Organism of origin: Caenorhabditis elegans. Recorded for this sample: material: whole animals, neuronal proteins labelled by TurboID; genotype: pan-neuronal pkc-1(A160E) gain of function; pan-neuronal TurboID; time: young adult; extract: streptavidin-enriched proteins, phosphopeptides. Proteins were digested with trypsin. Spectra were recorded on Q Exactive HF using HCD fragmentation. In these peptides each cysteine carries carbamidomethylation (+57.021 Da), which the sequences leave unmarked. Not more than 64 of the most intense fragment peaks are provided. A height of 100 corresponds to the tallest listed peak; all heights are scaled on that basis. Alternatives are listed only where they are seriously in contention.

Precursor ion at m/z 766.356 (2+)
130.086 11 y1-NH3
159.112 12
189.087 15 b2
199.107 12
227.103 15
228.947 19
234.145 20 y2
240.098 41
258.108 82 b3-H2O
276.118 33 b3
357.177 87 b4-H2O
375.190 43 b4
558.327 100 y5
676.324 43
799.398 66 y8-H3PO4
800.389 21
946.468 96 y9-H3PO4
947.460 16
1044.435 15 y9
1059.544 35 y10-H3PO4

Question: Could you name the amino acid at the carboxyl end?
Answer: K, lysine.

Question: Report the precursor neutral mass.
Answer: The value is 1530.697 Da, the product of (m/z − 1.00728) and 2.

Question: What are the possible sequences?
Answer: TSSVIFGS(+79.97)DPNLSK
ID confidence: 99%

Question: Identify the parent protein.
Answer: Transient receptor potential channel (gon-2, Q93971), residues 1256 to 1269; the same sequence is also encoded elsewhere (other genes: 1).

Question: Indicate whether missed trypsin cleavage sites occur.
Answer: None present.